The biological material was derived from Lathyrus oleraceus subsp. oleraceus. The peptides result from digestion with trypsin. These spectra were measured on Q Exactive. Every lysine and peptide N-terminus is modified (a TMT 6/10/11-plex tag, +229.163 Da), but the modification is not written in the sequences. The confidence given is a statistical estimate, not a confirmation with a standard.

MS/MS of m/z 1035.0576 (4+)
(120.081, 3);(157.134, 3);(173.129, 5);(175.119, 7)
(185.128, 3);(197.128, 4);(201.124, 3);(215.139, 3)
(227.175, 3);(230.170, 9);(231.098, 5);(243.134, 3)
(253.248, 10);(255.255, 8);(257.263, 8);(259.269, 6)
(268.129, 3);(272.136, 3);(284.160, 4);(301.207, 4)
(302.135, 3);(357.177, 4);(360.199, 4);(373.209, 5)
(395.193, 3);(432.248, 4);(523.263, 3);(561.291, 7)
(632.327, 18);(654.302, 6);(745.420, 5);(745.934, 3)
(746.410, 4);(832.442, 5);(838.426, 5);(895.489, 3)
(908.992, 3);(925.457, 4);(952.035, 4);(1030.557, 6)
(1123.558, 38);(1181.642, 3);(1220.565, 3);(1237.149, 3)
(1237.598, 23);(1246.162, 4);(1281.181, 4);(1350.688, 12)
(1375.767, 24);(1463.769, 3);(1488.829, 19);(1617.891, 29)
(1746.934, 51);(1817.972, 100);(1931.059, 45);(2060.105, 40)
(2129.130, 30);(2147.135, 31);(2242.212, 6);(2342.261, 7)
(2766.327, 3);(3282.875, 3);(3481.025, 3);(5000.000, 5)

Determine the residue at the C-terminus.
It is arginine (R).

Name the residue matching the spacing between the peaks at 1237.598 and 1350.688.
With a residue mass of 113.084, leucine or isoleucine (L/I) matches the gap of 113.090.

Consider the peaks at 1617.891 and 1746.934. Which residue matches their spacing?
It works out to 129.043, which fits glutamate (E) (residue mass 129.043).

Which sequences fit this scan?
AMEAISEGKLEEAIESLTEAIILNPTSAIMYANR
Confidence: very strong, 99%
Not ruled out: none in contention

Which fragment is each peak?
AI-CO internal (157.134), IS-CO internal (173.129), y1+ (175.119), AI internal (185.128), LT-H2O internal (197.128), IS internal (201.124), LT internal (215.139), II internal (227.175), cleaved tag (230.170), TE internal (231.098), LE internal (243.134), y2-NH3+ (272.136), b1+ (301.207), TEA internal (302.135), PTSA internal (357.177), y3+ (360.199), TSAI internal (373.209), b2+ (432.248), y4+ (523.263), b3+ (561.291), b4+ (632.327), y5+ (654.302), b6+ (832.442), y7+ (838.426), y8+ (925.457), b15++ (1030.557), y10+ (1123.558), y11-NH3+ (1220.565), b19-NH3++ (1237.149), y11+ (1237.598), b20++ (1281.181), y12+ (1350.688), b9+ (1375.767), y13+ (1463.769), b11+ (1617.891), b12+ (1746.934), b13+ (1817.972), b14+ (1931.059), b15+ (2060.105), b16-H2O+ (2129.130), b16+ (2147.135), b17-H2O+ (2242.212)

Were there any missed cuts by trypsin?
Missed cleavages: 1; C-terminal to K9.

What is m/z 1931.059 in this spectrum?
Peak at m/z 1931.059, assigned b14+: the first 14 residues (AMEAISEGKLEEAI), charge 1+.

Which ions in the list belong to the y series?
y1, y3, y4, y5, y7, y8, y10, y11, y12 and y13.

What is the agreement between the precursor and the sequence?
From the calculated m/z, 1035.0520, an error of +5.4 ppm follows.